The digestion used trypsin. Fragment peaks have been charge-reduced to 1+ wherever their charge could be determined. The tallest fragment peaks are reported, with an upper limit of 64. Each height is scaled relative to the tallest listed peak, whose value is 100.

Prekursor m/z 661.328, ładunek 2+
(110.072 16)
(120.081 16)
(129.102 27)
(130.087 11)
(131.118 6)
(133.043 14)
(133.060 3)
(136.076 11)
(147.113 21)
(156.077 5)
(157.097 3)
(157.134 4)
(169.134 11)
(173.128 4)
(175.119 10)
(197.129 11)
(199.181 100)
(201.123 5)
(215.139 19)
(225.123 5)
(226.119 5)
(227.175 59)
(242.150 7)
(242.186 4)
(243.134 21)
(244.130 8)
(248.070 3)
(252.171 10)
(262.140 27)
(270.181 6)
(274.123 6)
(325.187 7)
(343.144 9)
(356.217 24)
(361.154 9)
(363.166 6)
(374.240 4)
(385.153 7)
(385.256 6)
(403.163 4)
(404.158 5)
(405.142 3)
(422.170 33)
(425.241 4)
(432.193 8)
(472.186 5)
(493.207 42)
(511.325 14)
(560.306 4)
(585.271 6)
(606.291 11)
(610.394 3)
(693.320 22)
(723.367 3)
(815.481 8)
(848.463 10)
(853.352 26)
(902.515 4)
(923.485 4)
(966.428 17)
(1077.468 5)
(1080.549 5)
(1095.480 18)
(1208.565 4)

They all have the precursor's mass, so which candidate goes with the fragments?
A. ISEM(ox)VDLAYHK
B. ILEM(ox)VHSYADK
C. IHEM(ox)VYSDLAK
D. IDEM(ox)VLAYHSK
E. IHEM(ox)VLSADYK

Choice B, ILEM(ox)VHSYADK. b and y ions matched in the spectrum: 3 for A, 7 for B, 2 for C, 2 for D and 2 for E.

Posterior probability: 0.98
Peaks accounted for: {"110.07": "Imm-H", "129.10": "y1-H2O", "130.09": "y1-NH3", "136.08": "Imm-Y", "147.11": "y1", "199.18": "a2", "215.14": "LE-CO internal", "225.12": "LE-H2O internal", "227.18": "b2", "243.13": "LE internal", "244.13": "y2-H2O", "262.14": "y2", "356.22": "b3", "966.43": "y8", "1077.47": "y9-H2O", "1095.48": "y9", "1208.57": "y10"}